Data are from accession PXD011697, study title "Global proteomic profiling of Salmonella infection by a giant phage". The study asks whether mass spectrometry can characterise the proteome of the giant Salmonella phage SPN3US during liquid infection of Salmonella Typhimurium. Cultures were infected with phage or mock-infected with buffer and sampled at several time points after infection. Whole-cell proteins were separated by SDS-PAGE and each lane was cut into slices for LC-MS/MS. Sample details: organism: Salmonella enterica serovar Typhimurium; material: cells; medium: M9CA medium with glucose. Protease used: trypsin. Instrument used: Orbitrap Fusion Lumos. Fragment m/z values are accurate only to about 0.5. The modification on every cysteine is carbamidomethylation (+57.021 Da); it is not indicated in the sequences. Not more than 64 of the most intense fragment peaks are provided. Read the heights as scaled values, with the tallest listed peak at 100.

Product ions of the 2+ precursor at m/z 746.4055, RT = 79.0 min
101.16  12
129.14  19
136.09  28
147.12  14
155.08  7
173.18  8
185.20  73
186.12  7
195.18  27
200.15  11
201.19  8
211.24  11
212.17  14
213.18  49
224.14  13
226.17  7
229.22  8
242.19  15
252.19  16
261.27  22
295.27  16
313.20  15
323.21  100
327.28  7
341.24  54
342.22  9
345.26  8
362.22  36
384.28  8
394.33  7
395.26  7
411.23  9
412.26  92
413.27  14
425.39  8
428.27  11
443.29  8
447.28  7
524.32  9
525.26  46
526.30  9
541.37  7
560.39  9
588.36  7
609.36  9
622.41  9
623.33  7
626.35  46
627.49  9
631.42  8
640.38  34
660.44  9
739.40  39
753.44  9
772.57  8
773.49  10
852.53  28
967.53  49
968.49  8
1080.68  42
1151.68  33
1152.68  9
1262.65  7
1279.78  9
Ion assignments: {"147.12": "y_1 +K", "261.27": "y_2 +N", "362.22": "y_3 +T", "525.26": "y_4 +Y", "626.35": "y_5 +T", "739.40": "y_6 +L", "852.53": "y_7 +I", "967.53": "y_8 +D", "1080.68": "y_9 +L", "1151.68": "y_10 +A", "1279.78": "y_11 +Q", "213.18": "b_2 +(+26)-VS", "341.24": "b_3 +Q", "412.26": "b_4 +A", "640.38": "b_6 +LD", "753.44": "b_7 +I", "129.14": "y_1-H2O", "345.26": "y_3-NH3", "609.36": "y_5-NH3", "1262.65": "y_11-NH3", "631.42": "y_11-H2O++", "195.18": "b_2-H2O", "323.21": "b_3-H2O", "394.33": "b_4-H2O", "395.26": "b_4-NH3", "622.41": "b_6-H2O", "185.20": "a_2", "313.20": "a_3", "384.28": "a_4", "136.09": "Imm-Y", "413.27": "b_4 isotope", "526.30": "y_4 isotope", "627.49": "y_5 isotope", "968.49": "y_8 isotope", "1152.68": "y_10 isotope"}
Candidate sequences: {"(+26)-VSQALDILTYTNK": "75%", "other": "25%"}